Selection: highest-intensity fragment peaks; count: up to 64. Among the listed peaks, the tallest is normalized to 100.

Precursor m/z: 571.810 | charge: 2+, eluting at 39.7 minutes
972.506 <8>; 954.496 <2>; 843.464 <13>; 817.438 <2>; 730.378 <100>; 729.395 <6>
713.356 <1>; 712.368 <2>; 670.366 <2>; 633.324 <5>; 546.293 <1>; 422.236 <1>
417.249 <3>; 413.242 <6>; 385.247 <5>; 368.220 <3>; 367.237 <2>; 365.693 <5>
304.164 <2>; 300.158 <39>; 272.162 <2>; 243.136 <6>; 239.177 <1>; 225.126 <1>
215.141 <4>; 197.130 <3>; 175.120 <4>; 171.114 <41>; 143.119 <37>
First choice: GLELPSEIQ[+0.9840]R (confidence 0.99)
Mods: deamidation on Q9
Molecular formula: C49H83N13O18
Calculated mass: 1141.5979 Da
Protein's organism: Homo sapiens
Precursor neutral mass: 1141.605 Da
Interpreted peaks: 730.378 = y6, 171.114 = b2, 300.158 = b3, 143.119 = a2, 843.464 = y7, 972.506 = y8, 413.242 = b4, 243.136 = int(LE), 633.324 = y5, 365.693 = y6^2, 385.247 = a4, 215.141 = int(LE-28), 175.120 = y1, 417.249 = y3, 712.368 = y6-18, 304.164 = y2, 272.162 = a3, 954.496 = y8-18, 713.356 = y6-17, 546.293 = y4, 225.126 = int(LE-18), 422.236 = y7^2

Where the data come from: This sample is of Homo sapiens origin. The proteins were cleaved with trypsin. Fragmentation = HCD.